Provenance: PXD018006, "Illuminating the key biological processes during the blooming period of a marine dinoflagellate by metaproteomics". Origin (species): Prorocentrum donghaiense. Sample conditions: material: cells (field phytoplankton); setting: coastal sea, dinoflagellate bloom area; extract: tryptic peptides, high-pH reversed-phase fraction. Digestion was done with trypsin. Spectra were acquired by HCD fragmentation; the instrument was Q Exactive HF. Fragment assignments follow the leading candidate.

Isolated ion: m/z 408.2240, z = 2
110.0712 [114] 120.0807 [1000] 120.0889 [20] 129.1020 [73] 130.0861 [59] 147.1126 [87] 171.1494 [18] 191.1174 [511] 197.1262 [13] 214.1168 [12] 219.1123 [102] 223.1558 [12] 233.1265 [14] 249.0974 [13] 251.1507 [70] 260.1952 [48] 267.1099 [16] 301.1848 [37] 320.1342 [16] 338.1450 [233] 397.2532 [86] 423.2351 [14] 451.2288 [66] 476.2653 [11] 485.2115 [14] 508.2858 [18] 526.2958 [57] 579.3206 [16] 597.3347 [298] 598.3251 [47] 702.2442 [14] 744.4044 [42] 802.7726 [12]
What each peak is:
- 147.1126: y1
- 260.1952: y2
- 397.2532: y3
- 526.2958: y4
- 597.3347: y5
- 744.4044: y6
- 219.1123: b2
- 129.1020: y1-H2O
- 130.0861: y1-NH3
- 508.2858: y4-H2O
- 579.3206: y5-H2O
- 191.1174: a2
- 223.1558: internal-HL-CO
- 249.0974: internal-EH-H2O
- 251.1507: internal-HL
- 267.1099: internal-EH
- 320.1342: internal-AEH-H2O
- 338.1450: internal-AEH
- 451.2288: internal-AEHL
- 485.2115: internal-FAEH
- 110.0712: immonium H
- 120.0807: immonium F
Assignment: AFAEHLK - very high, 99%
Calculated mass: 814.4337 Da
Share of listed intensity explained: 93%
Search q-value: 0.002